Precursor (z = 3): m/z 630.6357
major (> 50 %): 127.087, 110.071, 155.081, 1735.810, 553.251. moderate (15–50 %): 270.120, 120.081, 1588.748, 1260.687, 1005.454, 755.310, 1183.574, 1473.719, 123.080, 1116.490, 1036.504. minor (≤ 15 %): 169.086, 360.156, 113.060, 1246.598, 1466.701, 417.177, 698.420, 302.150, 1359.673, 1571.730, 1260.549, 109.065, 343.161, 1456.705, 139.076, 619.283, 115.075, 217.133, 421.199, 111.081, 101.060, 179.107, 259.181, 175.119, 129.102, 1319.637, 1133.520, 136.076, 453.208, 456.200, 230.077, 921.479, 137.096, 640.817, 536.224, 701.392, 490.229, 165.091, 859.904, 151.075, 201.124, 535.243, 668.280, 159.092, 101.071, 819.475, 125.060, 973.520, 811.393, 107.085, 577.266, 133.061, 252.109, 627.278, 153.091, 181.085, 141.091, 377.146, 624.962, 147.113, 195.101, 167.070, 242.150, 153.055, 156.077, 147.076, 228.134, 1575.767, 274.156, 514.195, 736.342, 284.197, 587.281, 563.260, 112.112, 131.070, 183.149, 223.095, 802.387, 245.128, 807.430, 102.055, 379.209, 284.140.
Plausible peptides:
  GPFDNLLQHLSDPWHN - 99%
Modified residues: none; Chemical formula: C86H120N24O25; Error: -0.2 ppm; Cleavages seen: 13 of 15; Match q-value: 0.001; Neutral mass: 1888.885 Da; Order not fixed by the main ion series: G1-P2, H9-L10
Assigned peaks: y1 = 133.061; y2 = 270.120; y3 = 456.200; y4 = 553.251; y5 = 668.280; y6 = 755.310; y8 = 1005.454; y9 = 1133.520; y10 = 1246.598; y11 = 1359.673; y12 = 1473.719; y13 = 1588.748; y14 = 1735.810; b2 = 155.081; b3 = 302.150; b4 = 417.177; y2-H2O = 252.109; y4-H2O = 535.243; y4-NH3 = 536.224; y9-NH3 = 1116.490; y12-NH3 = 1456.705; y13-NH3 = 1571.730; y14-NH3^2+ = 859.904; b3-H2O = 284.140; b5-NH3 = 514.195; b6-NH3 = 627.278; b12-H2O = 1319.637; b14-NH3^2+ = 802.387; a2 = 127.087; a3 = 274.156; prec-NH3^3+ = 624.962; internal-LS = 201.124; internal-PF-CO = 217.133; internal-NL = 228.134; internal-DN = 230.077; internal-LQ = 242.150; internal-PF = 245.128; internal-DNL = 343.161; internal-PFD = 360.156; internal-FDN = 377.146; internal-LQH = 379.209; internal-PWH = 421.199; internal-HLSD = 453.208; internal-FDNL = 490.229; internal-PFDNL = 587.281; Q immonium = 101.071; H immonium = 110.071; F immonium = 120.081; W immonium = 159.092

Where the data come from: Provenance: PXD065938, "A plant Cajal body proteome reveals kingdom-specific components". The material is from Nicotiana benthamiana. Proteins were cut into peptides with trypsin. These are deconvoluted peaks, so an ion of higher charge, the precursor included, can appear at its 1+ m/z.